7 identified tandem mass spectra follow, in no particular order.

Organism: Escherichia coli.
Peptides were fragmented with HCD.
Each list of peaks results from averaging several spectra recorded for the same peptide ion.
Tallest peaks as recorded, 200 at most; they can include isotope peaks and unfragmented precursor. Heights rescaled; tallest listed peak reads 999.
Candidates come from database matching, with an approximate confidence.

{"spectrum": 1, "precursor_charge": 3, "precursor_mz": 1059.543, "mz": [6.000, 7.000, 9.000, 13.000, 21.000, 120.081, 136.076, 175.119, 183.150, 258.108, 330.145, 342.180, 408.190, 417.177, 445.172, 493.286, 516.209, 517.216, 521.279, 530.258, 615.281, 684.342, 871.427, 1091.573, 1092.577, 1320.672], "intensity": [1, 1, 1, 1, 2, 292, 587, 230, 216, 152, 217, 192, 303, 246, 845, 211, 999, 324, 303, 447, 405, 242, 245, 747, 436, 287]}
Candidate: Q[Gln->pyro-Glu]FADAVQVPILSNITEFGATPLFTTDELR, 90%
Molecular formula: C145H222N34O46
Fragment annotation: 120.081 imm F, 175.119 y1, 258.108 internal-ADA, 330.145 b3, 417.177 a4, 445.172 b4, 516.209 b5, 517.216 b5 M+1, 615.281 b6, 1091.573 y9, 1092.577 y9 M+1, 1320.672 y12

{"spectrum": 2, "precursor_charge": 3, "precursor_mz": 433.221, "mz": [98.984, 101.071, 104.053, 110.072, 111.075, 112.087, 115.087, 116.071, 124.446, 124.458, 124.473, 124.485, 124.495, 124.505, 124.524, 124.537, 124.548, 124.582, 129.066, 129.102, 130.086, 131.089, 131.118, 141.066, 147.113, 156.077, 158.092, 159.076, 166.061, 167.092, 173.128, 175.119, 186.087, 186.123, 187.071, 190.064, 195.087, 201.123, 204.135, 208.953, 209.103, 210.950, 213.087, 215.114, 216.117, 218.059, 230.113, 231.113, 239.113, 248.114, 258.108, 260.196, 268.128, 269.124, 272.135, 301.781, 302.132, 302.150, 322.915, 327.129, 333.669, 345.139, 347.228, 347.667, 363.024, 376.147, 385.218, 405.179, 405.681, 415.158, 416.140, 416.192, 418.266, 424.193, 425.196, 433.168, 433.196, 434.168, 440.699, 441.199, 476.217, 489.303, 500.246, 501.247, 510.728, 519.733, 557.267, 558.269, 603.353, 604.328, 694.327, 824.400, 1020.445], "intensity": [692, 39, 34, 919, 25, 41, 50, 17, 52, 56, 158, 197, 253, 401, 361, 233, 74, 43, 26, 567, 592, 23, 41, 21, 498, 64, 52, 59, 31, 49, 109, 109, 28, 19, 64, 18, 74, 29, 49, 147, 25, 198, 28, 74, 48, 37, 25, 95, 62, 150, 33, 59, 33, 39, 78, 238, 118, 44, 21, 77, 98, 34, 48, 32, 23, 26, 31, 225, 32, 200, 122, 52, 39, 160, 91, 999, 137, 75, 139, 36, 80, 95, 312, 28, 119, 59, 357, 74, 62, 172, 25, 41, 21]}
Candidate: RDIDGHDAASIK, 99%
Molecular formula: C53H88N18O20 | Protein's organism: Escherichia coli
Fragment annotation: 110.072 imm H, 111.075 imm H M+1, 112.087 imm R-NH3, 129.102 y1-H2O, 130.086 y1-NH3, 131.089 y1-NH3 M+1, 147.113 y1, 201.123 y4-NH3^2+, 230.113 internal-AAS, 258.108 internal-DAA, 260.196 y2, 272.135 b2, 345.139 internal-DAAS, 347.228 y3, 347.667 b6^2+, 385.218 b3, 405.179 b7^2+, 405.681 b7^2+ M+1, 418.266 y4, 440.699 b8^2+, 441.199 b8^2+ M+1, 476.217 b9^2+, 489.303 y5, 500.246 b4, 501.247 b4 M+1, 510.728 b10-H2O^2+, 519.733 b10^2+, 557.267 b5, 558.269 b5 M+1, 604.328 y6, 694.327 b6, 1020.445 b10-H2O

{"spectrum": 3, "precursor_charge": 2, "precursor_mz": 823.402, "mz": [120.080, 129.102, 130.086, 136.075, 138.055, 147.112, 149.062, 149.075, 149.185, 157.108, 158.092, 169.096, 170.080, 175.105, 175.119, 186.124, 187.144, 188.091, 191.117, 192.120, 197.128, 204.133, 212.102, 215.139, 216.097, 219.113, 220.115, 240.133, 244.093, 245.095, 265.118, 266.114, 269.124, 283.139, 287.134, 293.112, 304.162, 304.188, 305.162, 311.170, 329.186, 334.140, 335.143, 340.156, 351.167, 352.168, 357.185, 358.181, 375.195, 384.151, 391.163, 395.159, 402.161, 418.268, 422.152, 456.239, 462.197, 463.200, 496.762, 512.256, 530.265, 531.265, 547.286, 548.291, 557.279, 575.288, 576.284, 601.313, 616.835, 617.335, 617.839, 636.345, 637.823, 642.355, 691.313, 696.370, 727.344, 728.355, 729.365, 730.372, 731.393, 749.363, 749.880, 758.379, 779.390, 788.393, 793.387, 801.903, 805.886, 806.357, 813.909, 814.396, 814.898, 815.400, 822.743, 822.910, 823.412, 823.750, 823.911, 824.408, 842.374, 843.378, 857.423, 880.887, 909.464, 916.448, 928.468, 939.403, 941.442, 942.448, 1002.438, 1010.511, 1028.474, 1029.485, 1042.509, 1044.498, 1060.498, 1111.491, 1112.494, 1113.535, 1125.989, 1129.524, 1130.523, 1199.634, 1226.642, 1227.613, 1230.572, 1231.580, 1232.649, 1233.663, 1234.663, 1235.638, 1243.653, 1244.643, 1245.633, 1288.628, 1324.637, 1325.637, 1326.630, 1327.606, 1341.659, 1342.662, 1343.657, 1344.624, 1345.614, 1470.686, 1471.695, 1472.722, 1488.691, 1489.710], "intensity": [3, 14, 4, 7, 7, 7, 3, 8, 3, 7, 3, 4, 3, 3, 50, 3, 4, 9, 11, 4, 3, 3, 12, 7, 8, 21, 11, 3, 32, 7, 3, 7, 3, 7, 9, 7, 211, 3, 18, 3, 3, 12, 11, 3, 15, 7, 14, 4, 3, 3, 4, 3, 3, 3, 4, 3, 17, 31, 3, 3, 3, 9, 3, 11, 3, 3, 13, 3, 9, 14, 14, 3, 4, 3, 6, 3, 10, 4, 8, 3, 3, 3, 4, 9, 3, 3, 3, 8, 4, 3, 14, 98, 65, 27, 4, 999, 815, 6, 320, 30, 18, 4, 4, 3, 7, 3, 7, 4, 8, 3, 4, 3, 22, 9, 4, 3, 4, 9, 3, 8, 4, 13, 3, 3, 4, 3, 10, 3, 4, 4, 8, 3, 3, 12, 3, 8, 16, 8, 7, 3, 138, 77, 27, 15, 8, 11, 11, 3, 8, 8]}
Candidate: RAEMLQQAN[Deamidated]ALDER, 99%
Molecular formula: C66H112N22O25S | Protein's organism: Escherichia coli
Fragment annotation: 157.108 y1-H2O, 158.092 y1-NH3, 175.119 y1, 287.134 y2-NH3, 304.162 y2, 305.162 y2 M+1, 357.185 b3, 402.161 y3-NH3, 601.313 b5, 727.344 b13-H2O^2+, 729.365 b6, 730.372 b6 M+1, 814.396 precursor-H2O^2+, 814.898 precursor-H2O^2+ M+1, 815.400 precursor-H2O^2+ M+2, 823.412 precursor^2+, 823.911 precursor^2+ M+1, 824.408 precursor^2+ M+2, 857.423 b7, 928.468 b8, 1028.474 y9-NH3, 1029.485 y9-NH3 M+1, 1199.634 a11, 1227.613 b11, 1324.637 b12-H2O, 1325.637 b12-H2O M+1, 1326.630 b12-H2O M+2, 1471.695 b13, 1472.722 b13 M+1

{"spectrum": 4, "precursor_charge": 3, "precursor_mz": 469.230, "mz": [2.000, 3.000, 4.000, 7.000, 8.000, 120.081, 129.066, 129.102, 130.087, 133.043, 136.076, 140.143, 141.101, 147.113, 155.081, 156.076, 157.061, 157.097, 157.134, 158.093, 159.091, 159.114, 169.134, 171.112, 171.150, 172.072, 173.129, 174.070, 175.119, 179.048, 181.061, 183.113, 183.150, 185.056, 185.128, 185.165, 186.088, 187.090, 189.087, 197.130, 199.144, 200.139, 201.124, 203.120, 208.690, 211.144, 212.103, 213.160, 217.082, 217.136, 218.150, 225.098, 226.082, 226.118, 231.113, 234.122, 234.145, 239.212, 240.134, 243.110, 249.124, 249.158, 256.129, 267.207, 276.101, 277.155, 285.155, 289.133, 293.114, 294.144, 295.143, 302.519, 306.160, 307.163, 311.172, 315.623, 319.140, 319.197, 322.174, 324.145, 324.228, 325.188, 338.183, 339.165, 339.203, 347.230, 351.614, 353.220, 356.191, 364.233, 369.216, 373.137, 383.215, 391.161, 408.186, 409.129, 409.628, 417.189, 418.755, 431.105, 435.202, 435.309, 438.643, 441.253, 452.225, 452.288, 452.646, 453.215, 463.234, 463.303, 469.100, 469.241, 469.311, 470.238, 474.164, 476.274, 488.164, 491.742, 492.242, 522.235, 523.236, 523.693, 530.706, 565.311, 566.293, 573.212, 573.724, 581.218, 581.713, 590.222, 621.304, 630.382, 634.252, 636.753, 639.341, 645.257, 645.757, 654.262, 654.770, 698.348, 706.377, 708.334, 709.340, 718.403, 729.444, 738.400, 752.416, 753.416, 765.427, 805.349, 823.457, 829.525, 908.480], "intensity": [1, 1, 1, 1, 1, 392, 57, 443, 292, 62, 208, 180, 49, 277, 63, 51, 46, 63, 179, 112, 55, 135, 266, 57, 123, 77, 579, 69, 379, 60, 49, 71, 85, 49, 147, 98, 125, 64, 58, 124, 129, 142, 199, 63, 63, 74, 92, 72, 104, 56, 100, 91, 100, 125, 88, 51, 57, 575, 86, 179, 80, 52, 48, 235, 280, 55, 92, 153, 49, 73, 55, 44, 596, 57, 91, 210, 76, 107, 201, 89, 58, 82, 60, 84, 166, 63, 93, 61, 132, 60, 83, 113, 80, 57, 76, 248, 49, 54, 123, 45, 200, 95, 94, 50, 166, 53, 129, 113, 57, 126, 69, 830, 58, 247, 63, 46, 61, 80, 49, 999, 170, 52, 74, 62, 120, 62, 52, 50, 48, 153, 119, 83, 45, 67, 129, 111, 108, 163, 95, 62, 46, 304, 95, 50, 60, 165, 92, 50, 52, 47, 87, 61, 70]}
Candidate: QNLNIDSVSEMR, 99%
Molecular formula: C56H96N18O22S | Protein's organism: Escherichia coli
Fragment annotation: 158.093 y1-NH3, 175.119 y1, 225.098 b2-H2O, 226.082 b2-NH3, 243.110 b2, 289.133 y2-NH3, 306.160 y2, 307.163 y2 M+1, 338.183 b3-H2O, 339.165 b3-NH3, 356.191 b3, 417.189 y3-H2O, 435.202 y3, 452.225 b4-H2O, 522.235 y4, 523.236 y4 M+1, 565.311 b5-H2O, 566.293 b5-NH3, 621.304 y5, 698.348 b6, 708.334 y6, 709.340 y6 M+1, 805.349 y7-H2O

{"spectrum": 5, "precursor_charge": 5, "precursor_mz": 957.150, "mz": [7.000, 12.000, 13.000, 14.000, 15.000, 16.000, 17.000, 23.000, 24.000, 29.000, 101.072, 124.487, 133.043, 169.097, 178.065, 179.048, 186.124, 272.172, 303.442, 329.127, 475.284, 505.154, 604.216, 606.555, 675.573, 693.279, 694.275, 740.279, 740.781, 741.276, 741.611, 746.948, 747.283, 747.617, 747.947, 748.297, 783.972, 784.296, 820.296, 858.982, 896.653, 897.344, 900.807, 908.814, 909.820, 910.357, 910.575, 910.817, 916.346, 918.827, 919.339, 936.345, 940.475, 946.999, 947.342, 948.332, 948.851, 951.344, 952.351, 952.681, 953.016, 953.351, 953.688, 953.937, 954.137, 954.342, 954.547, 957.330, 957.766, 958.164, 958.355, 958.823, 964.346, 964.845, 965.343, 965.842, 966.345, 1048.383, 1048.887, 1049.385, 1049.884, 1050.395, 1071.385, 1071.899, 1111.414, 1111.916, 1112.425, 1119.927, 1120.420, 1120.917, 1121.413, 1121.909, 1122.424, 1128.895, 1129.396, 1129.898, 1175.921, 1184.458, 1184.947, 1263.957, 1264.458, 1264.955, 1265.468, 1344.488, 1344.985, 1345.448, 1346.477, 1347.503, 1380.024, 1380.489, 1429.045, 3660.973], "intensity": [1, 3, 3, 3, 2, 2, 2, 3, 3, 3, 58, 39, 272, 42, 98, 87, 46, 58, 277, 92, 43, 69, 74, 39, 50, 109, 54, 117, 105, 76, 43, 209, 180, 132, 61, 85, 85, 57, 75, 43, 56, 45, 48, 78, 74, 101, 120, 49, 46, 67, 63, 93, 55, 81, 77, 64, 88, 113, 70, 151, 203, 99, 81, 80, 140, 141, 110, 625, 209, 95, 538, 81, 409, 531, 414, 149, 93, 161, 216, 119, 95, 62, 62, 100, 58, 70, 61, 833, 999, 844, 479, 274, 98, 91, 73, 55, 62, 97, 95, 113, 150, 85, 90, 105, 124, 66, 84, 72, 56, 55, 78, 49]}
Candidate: PSC[Carbamidomethyl]C[Carbamidomethyl]VSSC[Carbamidomethyl]C[Carbamidomethyl]RPQC[Carbamidomethyl]C[Carbamidomethyl]QPAC[Carbamidomethyl]C[Carbamidomethyl]QPTC[Carbamidomethyl]C[Carbamidomethyl]RPSC[Carbamidomethyl]C[Carbamidomethyl]ETTC[Carbamidomethyl]C[Carbamidomethyl]HPR, 90%
Molecular formula: C176H285N65O64S14
Fragment annotation: 101.072 imm Q, 133.043 imm C(cam), 272.172 y2, 329.127 internal-PAC[Carbamidomethyl], 505.154 b4, 604.216 b5, 740.279 b12^2+, 740.781 b12^2+ M+1, 741.276 b12^2+ M+2, 746.948 y17^3+, 747.283 y17^3+ M+1, 747.617 y17^3+ M+2, 747.947 y17^3+ M+3, 820.296 b13^2+, 964.346 b15^2+, 964.845 b15^2+ M+1, 965.343 b15^2+ M+2, 965.842 b15^2+ M+3, 1048.383 b17^2+, 1048.887 b17^2+ M+1, 1049.385 b17^2+ M+2, 1049.884 b17^2+ M+3, 1071.385 y16^2+, 1071.899 y16^2+ M+1, 1111.414 y17-NH3^2+, 1111.916 y17-NH3^2+ M+1, 1112.425 y17-NH3^2+ M+2, 1119.927 y17^2+, 1120.420 y17^2+ M+1, 1120.917 y17^2+ M+2, 1121.413 y17^2+ M+3, 1263.957 y19^2+, 1264.458 y19^2+ M+1, 1264.955 y19^2+ M+2, 1265.468 y19^2+ M+3, 1380.489 y10

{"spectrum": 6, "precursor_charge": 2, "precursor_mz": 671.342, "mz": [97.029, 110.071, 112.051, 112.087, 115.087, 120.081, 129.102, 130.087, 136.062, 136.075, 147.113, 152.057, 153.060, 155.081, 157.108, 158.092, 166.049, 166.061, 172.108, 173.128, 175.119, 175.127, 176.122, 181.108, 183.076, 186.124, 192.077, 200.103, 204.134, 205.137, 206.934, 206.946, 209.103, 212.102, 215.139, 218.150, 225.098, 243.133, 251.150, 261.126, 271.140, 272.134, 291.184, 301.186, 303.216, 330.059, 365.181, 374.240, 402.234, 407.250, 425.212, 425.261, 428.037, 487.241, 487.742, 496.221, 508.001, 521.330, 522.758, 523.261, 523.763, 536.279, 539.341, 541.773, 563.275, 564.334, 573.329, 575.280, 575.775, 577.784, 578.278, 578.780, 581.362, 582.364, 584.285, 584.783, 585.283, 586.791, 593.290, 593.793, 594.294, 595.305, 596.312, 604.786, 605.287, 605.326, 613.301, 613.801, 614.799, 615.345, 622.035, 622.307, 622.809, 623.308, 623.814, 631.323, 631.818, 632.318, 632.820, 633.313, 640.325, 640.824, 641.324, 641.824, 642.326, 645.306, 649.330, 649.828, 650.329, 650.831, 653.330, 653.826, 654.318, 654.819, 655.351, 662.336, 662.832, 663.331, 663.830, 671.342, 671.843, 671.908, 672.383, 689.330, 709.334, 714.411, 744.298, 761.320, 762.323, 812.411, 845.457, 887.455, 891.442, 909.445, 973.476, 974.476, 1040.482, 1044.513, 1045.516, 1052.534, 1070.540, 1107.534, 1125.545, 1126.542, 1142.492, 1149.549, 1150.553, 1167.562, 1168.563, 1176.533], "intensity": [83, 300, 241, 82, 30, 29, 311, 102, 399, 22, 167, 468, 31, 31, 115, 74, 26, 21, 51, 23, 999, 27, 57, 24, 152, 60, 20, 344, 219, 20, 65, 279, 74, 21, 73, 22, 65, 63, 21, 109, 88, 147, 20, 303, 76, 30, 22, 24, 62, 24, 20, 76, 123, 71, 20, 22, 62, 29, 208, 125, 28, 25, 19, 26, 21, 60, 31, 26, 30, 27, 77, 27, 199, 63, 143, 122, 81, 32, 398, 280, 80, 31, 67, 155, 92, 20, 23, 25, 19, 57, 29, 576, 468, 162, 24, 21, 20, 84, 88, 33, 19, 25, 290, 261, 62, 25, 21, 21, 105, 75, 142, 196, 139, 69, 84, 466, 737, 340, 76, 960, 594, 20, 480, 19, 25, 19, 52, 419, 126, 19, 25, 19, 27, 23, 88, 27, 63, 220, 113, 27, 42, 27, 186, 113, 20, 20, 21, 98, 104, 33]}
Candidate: RDTWSDHIRR, 90%
Molecular formula: C56H88N22O17 | Protein's organism: Escherichia coli
Fragment annotation: 110.071 imm H, 112.087 imm R-NH3, 157.108 y1-H2O, 158.092 y1-NH3, 175.119 y1, 176.122 y1 M+1, 272.134 b2, 407.250 internal-HIR, 564.334 y4-NH3, 575.280 b9-H2O^2+, 575.775 b9-NH3^2+, 581.362 y4, 582.364 y4 M+1, 584.285 b9^2+, 584.783 b9^2+ M+1, 585.283 b9^2+ M+2, 593.290 y9^2+, 593.793 y9^2+ M+1, 594.294 y9^2+ M+2, 662.336 precursor-H2O^2+, 662.832 precursor-NH3^2+, 663.331 precursor-NH3^2+ M+1, 663.830 precursor-NH3^2+ M+2, 671.342 precursor^2+, 671.843 precursor^2+ M+1, 744.298 b6-NH3, 761.320 b6, 762.323 b6 M+1, 1052.534 y8-H2O, 1070.540 y8, 1149.549 b9-H2O, 1150.553 b9-H2O M+1, 1167.562 b9, 1168.563 b9 M+1

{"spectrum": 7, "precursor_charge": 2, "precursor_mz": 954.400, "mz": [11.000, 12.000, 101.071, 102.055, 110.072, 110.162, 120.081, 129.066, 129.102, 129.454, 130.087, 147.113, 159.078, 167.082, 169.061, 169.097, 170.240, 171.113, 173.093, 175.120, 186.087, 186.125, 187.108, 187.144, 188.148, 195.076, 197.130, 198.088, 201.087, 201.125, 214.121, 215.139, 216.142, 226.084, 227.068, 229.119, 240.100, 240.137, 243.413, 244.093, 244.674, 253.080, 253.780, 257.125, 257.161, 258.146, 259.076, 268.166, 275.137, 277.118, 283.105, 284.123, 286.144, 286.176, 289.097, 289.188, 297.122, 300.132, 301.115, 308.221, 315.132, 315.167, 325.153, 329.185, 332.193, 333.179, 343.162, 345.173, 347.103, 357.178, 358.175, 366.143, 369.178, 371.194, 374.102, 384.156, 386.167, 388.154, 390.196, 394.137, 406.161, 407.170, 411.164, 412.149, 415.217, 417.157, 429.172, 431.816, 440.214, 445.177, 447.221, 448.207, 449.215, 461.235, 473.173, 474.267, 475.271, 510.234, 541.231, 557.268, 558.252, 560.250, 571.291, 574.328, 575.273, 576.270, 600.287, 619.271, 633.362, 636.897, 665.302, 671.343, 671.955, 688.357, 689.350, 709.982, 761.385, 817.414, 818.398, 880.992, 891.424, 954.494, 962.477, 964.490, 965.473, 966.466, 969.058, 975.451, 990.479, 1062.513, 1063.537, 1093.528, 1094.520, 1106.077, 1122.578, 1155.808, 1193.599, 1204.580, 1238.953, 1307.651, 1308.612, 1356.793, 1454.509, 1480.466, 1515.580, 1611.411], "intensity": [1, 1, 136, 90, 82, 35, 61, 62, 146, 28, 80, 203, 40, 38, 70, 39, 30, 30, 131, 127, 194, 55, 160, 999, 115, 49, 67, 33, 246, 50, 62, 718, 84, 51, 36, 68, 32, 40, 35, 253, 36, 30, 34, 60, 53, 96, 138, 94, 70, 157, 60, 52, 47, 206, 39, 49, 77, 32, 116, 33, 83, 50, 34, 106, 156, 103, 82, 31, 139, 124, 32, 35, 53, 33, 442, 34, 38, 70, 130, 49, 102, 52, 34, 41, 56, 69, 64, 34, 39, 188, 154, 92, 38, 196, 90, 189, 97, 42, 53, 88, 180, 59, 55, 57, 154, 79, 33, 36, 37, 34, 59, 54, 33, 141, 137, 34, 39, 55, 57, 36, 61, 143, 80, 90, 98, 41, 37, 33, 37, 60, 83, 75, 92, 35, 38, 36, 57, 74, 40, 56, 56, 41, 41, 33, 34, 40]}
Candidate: Q[Gln->pyro-Glu]M[Oxidation]DVC[Carbamidomethyl]ADVC[Carbamidomethyl]QQIAGGEK, 99%
Molecular formula: C75H122N22O30S3 | Protein's organism: Escherichia coli
Fragment annotation: 101.071 imm Q, 102.055 imm E, 129.102 y1-H2O, 130.087 y1-NH3, 147.113 y1, 195.076 b2-CH4SO, 258.146 y2-H2O, 259.076 b2, 315.167 y3-H2O, 333.179 y3, 374.102 b3, 390.196 y4, 445.177 a4, 461.235 y5, 473.173 b4, 574.328 y6, 990.479 y9, 1204.580 y11